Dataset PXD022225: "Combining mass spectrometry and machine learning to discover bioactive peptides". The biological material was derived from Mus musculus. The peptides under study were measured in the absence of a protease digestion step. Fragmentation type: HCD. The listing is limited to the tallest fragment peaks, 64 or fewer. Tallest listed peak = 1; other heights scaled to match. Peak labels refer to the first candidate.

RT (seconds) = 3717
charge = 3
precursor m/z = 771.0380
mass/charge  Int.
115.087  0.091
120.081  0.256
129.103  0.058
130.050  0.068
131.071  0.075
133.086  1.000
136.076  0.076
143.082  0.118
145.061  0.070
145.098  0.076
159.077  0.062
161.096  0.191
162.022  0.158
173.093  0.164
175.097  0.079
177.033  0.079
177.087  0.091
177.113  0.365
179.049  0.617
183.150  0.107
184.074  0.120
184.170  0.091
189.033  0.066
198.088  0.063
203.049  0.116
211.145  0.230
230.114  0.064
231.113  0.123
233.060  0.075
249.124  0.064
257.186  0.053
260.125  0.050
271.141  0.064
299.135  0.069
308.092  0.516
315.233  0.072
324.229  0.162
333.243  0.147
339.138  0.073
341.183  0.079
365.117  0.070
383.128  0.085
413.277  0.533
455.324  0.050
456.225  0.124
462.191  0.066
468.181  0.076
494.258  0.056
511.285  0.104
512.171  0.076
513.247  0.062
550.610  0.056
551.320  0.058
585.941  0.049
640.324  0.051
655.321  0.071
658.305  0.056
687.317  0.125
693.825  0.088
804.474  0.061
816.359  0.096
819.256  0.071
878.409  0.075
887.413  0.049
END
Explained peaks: 177.087 (y2), 143.082 (b2), 271.141 (b3), 456.225 (b5), 658.305 (b14++), 693.825 (b15++), 887.413 (b19++), 159.077 (y2-H2O), 260.125 (y3-H2O), 878.409 (b19-H2O++), 115.087 (a2), 120.081 (Imm-F), 136.076 (Imm-Y)
Suggested sequence: AAQGQYVHTGSSGAAATQSLFTAS (very likely, 90%)
Modified residues: none | Theoretical neutral mass: 2310.0877 Da | Bond coverage: 7 of 23 | Protein match: Fructose-bisphosphate aldolase B (Aldob, Q91Y97) | Species: Mus musculus | Precursor neutral mass: 2310.092 Da | Order not fixed by the main ion series: G4-Q5, Y6-A14, A16-S19, L20-T22, A23-S24